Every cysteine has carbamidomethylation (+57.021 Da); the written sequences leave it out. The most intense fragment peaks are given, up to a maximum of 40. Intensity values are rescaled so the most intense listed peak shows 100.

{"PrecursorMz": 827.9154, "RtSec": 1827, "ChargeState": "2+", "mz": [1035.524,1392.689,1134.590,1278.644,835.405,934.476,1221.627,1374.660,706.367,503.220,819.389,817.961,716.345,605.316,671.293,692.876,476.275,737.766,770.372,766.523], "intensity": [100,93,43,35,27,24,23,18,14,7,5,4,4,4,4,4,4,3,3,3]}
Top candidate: YVNGSVTVETEEVTK 99%
Modifications: none | Theoretical neutral mass: 1653.8097 Da | Error: +3.9 ppm | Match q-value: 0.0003 | Measured neutral mass: 1653.816 Da | Order taken from the database: Y1-V2, E12-K15
Fragment annotation: y4 476.275 | b5-H2O 503.220 | y5 605.316 | y6 706.367 | y7 835.405 | y8 934.476 | y9 1035.524 | y10 1134.590 | y11 1221.627 | y12 1278.644 | y13 1392.689

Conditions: Material from Arabidopsis thaliana was analysed. Recorded for this sample: strain: Col-0; time: 2.5 weeks growth; medium: soil, 16 hour photoperiod. The sample was digested using trypsin. MS/MS acquired on Q Exactive.